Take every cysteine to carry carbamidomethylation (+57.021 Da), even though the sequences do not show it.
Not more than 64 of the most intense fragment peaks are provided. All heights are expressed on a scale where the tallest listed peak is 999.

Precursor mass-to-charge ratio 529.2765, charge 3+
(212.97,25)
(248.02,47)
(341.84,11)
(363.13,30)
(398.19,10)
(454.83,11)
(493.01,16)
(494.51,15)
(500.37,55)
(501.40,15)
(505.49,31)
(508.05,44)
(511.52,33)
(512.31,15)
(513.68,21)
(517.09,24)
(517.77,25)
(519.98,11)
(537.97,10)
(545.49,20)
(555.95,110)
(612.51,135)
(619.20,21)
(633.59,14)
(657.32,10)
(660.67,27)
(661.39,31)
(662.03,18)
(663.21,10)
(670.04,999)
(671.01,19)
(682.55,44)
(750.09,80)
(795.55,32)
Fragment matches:
  682.55 y_5+
  795.55 y_6+
  505.49 y_8++
  555.95 y_9++
  612.51 y_10++
  670.04 y_11++
  750.09 y_12++
  248.02 b_2+
  363.13 b_3+
Top candidate: SCDLTTILHNLYK(+8)
Confidence in the match: near certain
Alternative assignments: n/a
Molecular formula: C63[13C]6H112N16[15N]2O22S
Calculated monoisotopic mass: 1584.8061 Da
Matched intensity: 75%
Bonds covered: 7 of 12
Source protein: Riboflavin biosynthesis protein RibD (ribD, A0A0H3K8V2)
Protein's organism: Staphylococcus aureus
Order not fixed by the main ion series: T6-I7, H9-K13

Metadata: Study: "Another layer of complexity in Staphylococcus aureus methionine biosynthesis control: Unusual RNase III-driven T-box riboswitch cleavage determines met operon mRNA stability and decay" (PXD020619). Material from Staphylococcus aureus subsp. aureus str. Newman was analysed. Digested with trypsin. Ions fragmented via CID. Fragment masses are of low resolution, good to about 0.5 m/z.